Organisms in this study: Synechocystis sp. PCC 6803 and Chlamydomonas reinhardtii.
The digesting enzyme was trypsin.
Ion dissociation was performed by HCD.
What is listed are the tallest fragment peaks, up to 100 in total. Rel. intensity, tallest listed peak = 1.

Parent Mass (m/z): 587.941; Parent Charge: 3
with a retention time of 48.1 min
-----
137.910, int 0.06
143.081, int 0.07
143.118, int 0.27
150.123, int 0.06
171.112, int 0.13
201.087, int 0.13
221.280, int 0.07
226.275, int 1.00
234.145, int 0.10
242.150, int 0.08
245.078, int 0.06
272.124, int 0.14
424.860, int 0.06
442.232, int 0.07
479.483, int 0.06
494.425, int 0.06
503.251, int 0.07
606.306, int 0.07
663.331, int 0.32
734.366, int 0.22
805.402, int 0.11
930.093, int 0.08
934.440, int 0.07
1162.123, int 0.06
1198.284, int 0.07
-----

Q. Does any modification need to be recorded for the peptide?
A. Negative.

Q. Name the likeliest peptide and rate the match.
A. AVAEAAEADEAAGTAEASK
Conf.: 0.99
Alternatives: none found

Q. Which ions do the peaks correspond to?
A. y(2) = 234.145 | y(6) = 606.306 | y(7) = 663.331 | y(8) = 734.366 | y(9) = 805.402 | y(10) = 934.440 | b(2) = 171.112 | b(3) = 242.150 | b(5) = 442.232 | a(2) = 143.118 | int(AA) = 143.081 | int(AE) = 201.087 | int(DE) = 245.078 | int(AEA) = 272.124

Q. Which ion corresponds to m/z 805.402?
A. The peak at m/z 805.402 belongs to y(9), i.e. the last 9 residues (AAGTAEASK), charge 1+.